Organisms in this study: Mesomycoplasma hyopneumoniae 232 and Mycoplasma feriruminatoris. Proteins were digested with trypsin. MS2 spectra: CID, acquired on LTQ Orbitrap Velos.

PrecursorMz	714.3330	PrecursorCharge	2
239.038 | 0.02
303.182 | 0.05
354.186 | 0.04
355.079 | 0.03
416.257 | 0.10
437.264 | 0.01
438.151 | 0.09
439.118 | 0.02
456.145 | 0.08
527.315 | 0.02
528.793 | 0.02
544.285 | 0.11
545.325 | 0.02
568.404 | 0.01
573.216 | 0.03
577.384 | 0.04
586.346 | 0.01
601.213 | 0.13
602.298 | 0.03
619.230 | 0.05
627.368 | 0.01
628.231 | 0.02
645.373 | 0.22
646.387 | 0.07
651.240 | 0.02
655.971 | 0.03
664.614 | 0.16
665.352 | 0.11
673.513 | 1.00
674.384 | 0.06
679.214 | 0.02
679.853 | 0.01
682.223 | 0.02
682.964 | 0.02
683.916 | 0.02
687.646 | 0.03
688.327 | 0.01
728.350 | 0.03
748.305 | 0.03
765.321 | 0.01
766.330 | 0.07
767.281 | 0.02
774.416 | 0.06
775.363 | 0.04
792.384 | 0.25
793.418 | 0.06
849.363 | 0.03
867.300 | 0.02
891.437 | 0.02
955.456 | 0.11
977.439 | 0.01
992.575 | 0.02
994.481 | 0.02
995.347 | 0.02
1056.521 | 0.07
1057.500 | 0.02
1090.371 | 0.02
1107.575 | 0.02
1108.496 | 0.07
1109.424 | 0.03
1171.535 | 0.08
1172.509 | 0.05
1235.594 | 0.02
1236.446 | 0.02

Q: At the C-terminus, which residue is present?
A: R (arginine).

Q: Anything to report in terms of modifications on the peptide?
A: Reportable modification: yes; oxidation on M6.

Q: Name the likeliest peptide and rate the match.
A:
1. QQDTYM[Oxidation]TQLQR, probability 0.99

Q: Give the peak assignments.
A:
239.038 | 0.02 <none>
303.182 | 0.05 <y_2>
354.186 | 0.04 <none>
355.079 | 0.03 <none>
416.257 | 0.10 <y_3>
437.264 | 0.01 <none>
438.151 | 0.09 <none>
439.118 | 0.02 <none>
456.145 | 0.08 <none>
527.315 | 0.02 <none>
528.793 | 0.02 <none>
544.285 | 0.11 <none>
545.325 | 0.02 <none>
568.404 | 0.01 <none>
573.216 | 0.03 <none>
577.384 | 0.04 <none>
586.346 | 0.01 <none>
601.213 | 0.13 <none>
602.298 | 0.03 <none>
619.230 | 0.05 <b_5-NH3>
627.368 | 0.01 <y_5-H2O>
628.231 | 0.02 <none>
645.373 | 0.22 <y_5>
646.387 | 0.07 <y_5 iso1>
651.240 | 0.02 <none>
655.971 | 0.03 <none>
664.614 | 0.16 <none>
665.352 | 0.11 <none>
673.513 | 1.00 <none>
674.384 | 0.06 <none>
679.214 | 0.02 <none>
679.853 | 0.01 <none>
682.223 | 0.02 <none>
682.964 | 0.02 <none>
683.916 | 0.02 <none>
687.646 | 0.03 <none>
688.327 | 0.01 <none>
728.350 | 0.03 <none>
748.305 | 0.03 <none>
765.321 | 0.01 <none>
766.330 | 0.07 <none>
767.281 | 0.02 <none>
774.416 | 0.06 <y_6-H2O>
775.363 | 0.04 <y_6-NH3>
792.384 | 0.25 <y_6>
793.418 | 0.06 <none>
849.363 | 0.03 <none>
867.300 | 0.02 <b_7-NH3>
891.437 | 0.02 <none>
955.456 | 0.11 <y_7>
977.439 | 0.01 <none>
992.575 | 0.02 <none>
994.481 | 0.02 <none>
995.347 | 0.02 <b_8-NH3>
1056.521 | 0.07 <y_8>
1057.500 | 0.02 <none>
1090.371 | 0.02 <none>
1107.575 | 0.02 <none>
1108.496 | 0.07 <b_9-NH3>
1109.424 | 0.03 <none>
1171.535 | 0.08 <y_9>
1172.509 | 0.05 <none>
1235.594 | 0.02 <y_10-CH4SO>
1236.446 | 0.02 <none>

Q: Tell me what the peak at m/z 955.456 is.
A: The peak at m/z 955.456 is assigned to y_7, which represents the last 7 residues (YMTQLQR), charge 1+.

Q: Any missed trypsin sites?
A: Missed sites: 0.